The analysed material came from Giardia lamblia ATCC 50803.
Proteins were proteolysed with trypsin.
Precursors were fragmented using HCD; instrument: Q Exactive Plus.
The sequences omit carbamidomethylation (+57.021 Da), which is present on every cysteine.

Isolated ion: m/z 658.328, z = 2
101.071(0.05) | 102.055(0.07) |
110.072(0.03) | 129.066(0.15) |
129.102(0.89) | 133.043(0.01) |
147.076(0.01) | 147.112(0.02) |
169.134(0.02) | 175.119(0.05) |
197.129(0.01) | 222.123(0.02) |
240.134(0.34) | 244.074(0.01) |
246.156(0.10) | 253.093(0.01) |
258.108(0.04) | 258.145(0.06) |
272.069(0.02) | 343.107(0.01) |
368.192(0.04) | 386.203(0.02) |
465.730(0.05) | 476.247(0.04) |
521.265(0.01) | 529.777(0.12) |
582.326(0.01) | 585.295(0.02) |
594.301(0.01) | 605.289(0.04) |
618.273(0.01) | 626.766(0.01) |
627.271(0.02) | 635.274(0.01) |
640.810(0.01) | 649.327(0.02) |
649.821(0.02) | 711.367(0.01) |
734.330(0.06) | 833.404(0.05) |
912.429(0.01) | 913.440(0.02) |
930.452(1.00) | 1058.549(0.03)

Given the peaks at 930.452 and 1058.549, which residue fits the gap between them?
The spacing of 128.097 matches lysine (K), whose residue mass is 128.095.

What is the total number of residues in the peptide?
Number of residues: 12.

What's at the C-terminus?
Arginine, i.e. R.

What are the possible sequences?
  GAEKPVEETEAR, 99%

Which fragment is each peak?
- y1+, 175.119
- y2+, 246.156
- y4+, 476.247
- y5+, 605.289
- y6+, 734.330
- y7+, 833.404
- y8+, 930.452
- y8++, 465.730
- y9+, 1058.549
- y9++, 529.777
- y10++, 594.301
- b2+, 129.066
- b3+, 258.108
- b4+, 386.203
- b6+, 582.326
- b7+, 711.367
- y9-NH3++, 521.265
- y10-H2O++, 585.295
- b4-H2O+, 368.192
- a2+, 101.071
- parent-H2O++, 649.327
- parent-NH3++, 649.821
- int PV-CO, 169.134
- int PV, 197.129
- int EK-H2O, 240.134
- int EK, 258.145
- E immonium, 102.055

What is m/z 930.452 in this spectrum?
The ion y8+ accounts for m/z 930.452: the last 8 residues (PVEETEAR), charge 1+.

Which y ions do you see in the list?
y1, y2, y4, y5, y6, y7, y8, y9 and y10.

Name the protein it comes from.
Eukaryotic translation initiation factor 2 beta subunit (GL50803_0091398, A8BXX1, Giardia intestinalis), residues 93 to 104.

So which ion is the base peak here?
m/z 930.452: y8+, the last 8 residues (PVEETEAR), charge 1+.